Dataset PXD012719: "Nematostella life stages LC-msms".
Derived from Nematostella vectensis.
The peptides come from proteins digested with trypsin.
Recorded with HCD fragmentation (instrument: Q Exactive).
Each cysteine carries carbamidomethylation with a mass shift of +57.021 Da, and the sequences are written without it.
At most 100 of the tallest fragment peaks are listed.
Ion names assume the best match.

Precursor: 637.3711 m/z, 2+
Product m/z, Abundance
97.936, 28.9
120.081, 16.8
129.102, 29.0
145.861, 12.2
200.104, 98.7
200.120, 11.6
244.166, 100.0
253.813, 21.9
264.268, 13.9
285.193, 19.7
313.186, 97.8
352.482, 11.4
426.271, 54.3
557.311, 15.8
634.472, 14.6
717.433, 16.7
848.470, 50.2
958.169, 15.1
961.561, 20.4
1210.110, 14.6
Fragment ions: {"y2 +PK": 244.166, "y7": 717.433, "y8 +M": 848.470, "y9 +L": 961.561, "b2 +[+43.0058]-GV": 200.104, "b3 +L": 313.186, "b4 +L": 426.271, "b5 +M": 557.311, "y1-H2O": 129.102, "a3": 285.193, "imm. F": 120.081}
Call: [+43.0058]-GVLLMLFGGVPK
Confidence: tentative, 40%
Lower-ranked matches: nothing close